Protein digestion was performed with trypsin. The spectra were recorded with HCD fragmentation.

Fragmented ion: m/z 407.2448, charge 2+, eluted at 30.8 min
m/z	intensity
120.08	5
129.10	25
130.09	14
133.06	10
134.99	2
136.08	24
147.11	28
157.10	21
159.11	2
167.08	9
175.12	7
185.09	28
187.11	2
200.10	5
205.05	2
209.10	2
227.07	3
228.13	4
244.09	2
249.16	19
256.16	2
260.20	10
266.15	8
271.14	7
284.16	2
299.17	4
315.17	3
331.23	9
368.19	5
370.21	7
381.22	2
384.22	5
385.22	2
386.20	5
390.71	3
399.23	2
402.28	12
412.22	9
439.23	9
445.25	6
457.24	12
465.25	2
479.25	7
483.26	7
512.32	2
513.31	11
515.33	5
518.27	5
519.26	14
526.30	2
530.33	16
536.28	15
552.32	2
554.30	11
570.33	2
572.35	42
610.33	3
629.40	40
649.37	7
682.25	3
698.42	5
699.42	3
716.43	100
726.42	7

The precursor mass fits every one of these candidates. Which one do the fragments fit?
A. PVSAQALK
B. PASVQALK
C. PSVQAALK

C. Matched b and y ions stand at 8 for A, 6 for B and 11 for C.

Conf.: 99%
Ions assigned: 147.11 = y(1), 260.20 = y(2), 331.23 = y(3), 530.33 = y(5), 629.40 = y(6), 716.43 = y(7), 185.09 = b(2), 284.16 = b(3), 412.22 = b(4), 483.26 = b(5), 554.30 = b(6), 129.10 = y(1)-18, 130.09 = y(1)-17, 513.31 = y(5)-17, 698.42 = y(7)-18, 167.08 = b(2)-18, 266.15 = b(3)-18, 465.25 = b(5)-18, 536.28 = b(6)-18, 649.37 = b(7)-18, 157.10 = a(2), 256.16 = a(3), 384.22 = a(4), 526.30 = a(6), 159.11 = SV-28 internal, 187.11 = SV internal, 200.10 = QA internal, 228.13 = VQ internal, 271.14 = QAA internal, 299.17 = VQA internal, 315.17 = SVQ internal, 370.21 = VQAA internal, 386.20 = SVQA internal